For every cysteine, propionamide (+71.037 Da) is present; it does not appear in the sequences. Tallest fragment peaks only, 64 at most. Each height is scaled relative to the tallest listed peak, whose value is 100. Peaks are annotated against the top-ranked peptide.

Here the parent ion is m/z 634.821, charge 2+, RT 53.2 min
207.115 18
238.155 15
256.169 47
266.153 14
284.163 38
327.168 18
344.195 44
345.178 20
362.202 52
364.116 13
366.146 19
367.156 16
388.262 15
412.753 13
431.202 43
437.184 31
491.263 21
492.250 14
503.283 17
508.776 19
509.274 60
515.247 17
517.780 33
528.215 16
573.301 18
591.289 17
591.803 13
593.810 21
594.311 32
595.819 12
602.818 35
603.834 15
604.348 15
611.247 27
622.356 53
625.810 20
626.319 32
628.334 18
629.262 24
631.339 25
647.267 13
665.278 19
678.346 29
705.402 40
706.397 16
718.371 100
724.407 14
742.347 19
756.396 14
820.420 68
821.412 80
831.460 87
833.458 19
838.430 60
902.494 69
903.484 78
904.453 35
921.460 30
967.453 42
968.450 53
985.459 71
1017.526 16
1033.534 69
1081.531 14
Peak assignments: none
Sequence: unassigned

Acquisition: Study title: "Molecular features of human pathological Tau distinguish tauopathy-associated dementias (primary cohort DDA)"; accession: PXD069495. Organism: Homo sapiens. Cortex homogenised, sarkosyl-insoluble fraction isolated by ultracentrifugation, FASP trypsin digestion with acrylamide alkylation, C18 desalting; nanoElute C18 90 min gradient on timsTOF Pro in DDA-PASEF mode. Sample details: material: cerebral cortex; clinical group: chronic traumatic encephalopathy; extract: sarkosyl-insoluble fraction. The digest was prepared with trypsin. Mass spectrometer used: timsTOF Pro.